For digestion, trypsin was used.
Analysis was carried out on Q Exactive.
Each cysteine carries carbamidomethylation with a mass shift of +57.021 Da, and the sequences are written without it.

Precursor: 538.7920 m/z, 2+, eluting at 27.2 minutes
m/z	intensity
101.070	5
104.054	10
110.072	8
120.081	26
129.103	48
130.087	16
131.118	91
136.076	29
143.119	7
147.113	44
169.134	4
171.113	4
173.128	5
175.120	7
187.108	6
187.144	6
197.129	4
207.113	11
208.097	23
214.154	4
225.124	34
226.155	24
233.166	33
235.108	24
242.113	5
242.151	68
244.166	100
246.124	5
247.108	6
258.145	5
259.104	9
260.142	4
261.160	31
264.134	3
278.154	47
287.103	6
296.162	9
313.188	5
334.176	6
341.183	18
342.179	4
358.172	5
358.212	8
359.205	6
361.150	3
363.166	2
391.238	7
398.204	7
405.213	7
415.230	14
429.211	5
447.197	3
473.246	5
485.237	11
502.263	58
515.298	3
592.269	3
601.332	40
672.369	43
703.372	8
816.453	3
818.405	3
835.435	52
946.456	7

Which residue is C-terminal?
Lysine (K).

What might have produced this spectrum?
LQYAVSGNPK
Assignment confidence: 0.99

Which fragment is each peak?
imm. Q 101.07
y1-H2O 129.10
y1-NH3 130.09
imm. Y 136.08
int(AV-CO) 143.12
y1 147.11
int(AV) 171.11
int(VS) 187.11
int(YA-CO) 207.11
a2 214.15
b2-NH3 225.12
y2-H2O 226.16
int(YA) 235.11
b2 242.15
y2 244.17
int(AVS) 258.15
int(SGN) 259.10
int(YAV) 334.18
y3-NH3 341.18
int(VSGN) 358.17
y3 358.21
int(QYA) 363.17
y4-NH3 398.20
b3 405.21
y4 415.23
y9-H2O^2+ 473.25
y5-NH3 485.24
y5 502.26
y6 601.33
y7 672.37
y8-NH3 818.41
y8 835.44
y9-NH3 946.46

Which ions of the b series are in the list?
b2 and b3.

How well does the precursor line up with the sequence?
The theoretical m/z is 538.7904, which gives an error of +3.0 ppm.

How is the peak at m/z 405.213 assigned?
m/z 405.213 is labelled b3, which refers to the first 3 residues (LQY), charge 1+.